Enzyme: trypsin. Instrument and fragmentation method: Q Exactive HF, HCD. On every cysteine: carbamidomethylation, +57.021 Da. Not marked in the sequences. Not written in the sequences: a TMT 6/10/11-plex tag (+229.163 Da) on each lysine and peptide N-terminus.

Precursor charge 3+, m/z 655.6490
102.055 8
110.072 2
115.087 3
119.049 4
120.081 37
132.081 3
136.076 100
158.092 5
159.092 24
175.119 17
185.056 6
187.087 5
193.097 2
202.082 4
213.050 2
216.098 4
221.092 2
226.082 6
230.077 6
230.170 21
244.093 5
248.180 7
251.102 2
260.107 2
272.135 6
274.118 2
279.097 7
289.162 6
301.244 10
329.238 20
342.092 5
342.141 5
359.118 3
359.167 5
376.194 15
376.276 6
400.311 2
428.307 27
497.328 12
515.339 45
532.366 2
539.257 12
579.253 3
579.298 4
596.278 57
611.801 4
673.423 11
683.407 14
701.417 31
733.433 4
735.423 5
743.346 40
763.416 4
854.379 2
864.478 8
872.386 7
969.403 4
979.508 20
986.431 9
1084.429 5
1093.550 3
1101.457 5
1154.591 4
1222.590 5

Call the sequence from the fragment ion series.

The precursor's neutral mass is 1963.925 Da, given m/z 655.6490 and charge 3+.

Here is the y series, read from the C-terminus and starting from water plus a proton (19.018):
y1 175.119: +156.101 = R
y2 289.162: +114.043 = N
y3 376.194: +87.032 = S
y4 539.257: +163.063 = Y
y5 596.278: +57.021 = G
y6 743.346: +147.068 = F
y7 872.386: +129.040 = E
y8 986.431: +114.045 = N
y9 1101.457: +115.026 = D
Last y ion to MH+: 863.48 = an unassigned stretch

b series, read from the N-terminus, starting from a proton (1.007):
b1 329.238: +328.231 = V with the terminal +229.16
b2 428.307: +99.069 = V
b3 515.339: +87.032 = S
b4 701.417: +186.078 = W
b5 864.478: +163.061 = Y
b6 979.508: +115.030 = D
b7 1093.550: +114.042 = N
b8 1222.590: +129.040 = E

For the matched peptide, VVSWYDNEFGYSNR, the calculated mass is 1963.927 Da.

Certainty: near certain
Assigned peaks: 102.055 [immonium E], 120.081 [immonium F], 136.076 [immonium Y], 158.092 [y1-NH3], 159.092 [immonium W], 175.119 [y1], 193.097 [internal GY-CO], 202.082 [internal SN], 216.098 [internal NE-CO], 221.092 [internal GY], 226.082 [internal NE-H2O], 230.077 [internal DN], 230.170 [cleaved tag], 244.093 [internal NE], 251.102 [internal YS], 272.135 [y2-NH3], 274.118 [internal SW], 279.097 [internal YD], 289.162 [y2], 301.244 [a1], 329.238 [b1], 359.118 [internal DNE], 359.167 [y3-NH3], 376.194 [y3], 400.311 [a2], 428.307 [b2], 497.328 [b3-H2O], 515.339 [b3], 539.257 [y4], 579.253 [y5-NH3], 596.278 [y5], 673.423 [a4], 683.407 [b4-H2O], 701.417 [b4], 743.346 [y6], 854.379 [y7-H2O], 864.478 [b5], 872.386 [y7], 969.403 [y8-NH3], 979.508 [b6], 986.431 [y8], 1084.429 [y9-NH3], 1093.550 [b7], 1101.457 [y9], 1222.590 [b8]